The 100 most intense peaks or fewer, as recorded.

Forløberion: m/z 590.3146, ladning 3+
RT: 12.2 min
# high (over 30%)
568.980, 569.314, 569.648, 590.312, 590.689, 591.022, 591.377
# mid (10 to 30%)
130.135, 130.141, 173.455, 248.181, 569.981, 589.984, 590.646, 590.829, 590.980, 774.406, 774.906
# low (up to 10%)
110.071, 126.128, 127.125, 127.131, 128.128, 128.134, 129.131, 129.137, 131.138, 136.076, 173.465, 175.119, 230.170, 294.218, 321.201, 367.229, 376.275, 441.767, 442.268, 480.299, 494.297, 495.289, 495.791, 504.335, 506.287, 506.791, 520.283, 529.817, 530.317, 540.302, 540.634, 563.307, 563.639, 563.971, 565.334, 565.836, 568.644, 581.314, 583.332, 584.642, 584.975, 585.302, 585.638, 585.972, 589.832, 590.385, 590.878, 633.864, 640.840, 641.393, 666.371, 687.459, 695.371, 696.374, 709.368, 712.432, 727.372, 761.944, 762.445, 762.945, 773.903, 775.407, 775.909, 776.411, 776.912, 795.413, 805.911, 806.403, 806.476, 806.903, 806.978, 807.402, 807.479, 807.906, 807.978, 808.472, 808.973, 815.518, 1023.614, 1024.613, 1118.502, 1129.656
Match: (tmt)-K(tmt)C(cam)YEM(ox)ASHLR
Probability: 0.90
Molecular formula: C70[13C]8H127N19[15N]2O21S2
Monoisotopic mass: 1767.9166 Da
Precursor mass error: +3.0 ppm
Intensity explained: 46%
Backbone bonds with an ion: 4 of 9
Source protein: Profilin-1 (PFN1, P07737)
Location: 127-136
Measured neutral mass: 1767.922 Da
Annotated peaks:
prec-CH4SO^3: 568.980
prec-CH4SO^3 iso1: 569.314
prec^3: 590.312
prec-CH4SO^3 iso2: 569.648
prec^3 iso1: 590.646
prec-CH4SO^3 iso3: 569.981
reporter: 130.135
reporter: 130.141
y1: 175.119
reporter: 127.131
reporter: 128.128
reporter: 129.131
reporter: 131.138
whole tag: 230.170
reporter: 129.137
reporter: 128.134
reporter: 127.125
reporter: 126.128
H immonium: 110.071
y5: 583.332
y7-CH4SO: 795.413
y6-CH4SO: 666.371
prec-NH3^3: 584.642
b4^2: 520.283
y9-CH4SO: 1118.502
prec-NH3^3 iso1: 584.975
Y immonium: 136.076
b1^2: 294.218

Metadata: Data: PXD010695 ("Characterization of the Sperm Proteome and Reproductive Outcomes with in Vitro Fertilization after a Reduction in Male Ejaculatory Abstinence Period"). The biological source of the sample is Homo sapiens. The sample: material: sperm from semen; clinical group: normal. Digestion was done with trypsin. Spectra from Orbitrap Fusion, fragmentation method HCD.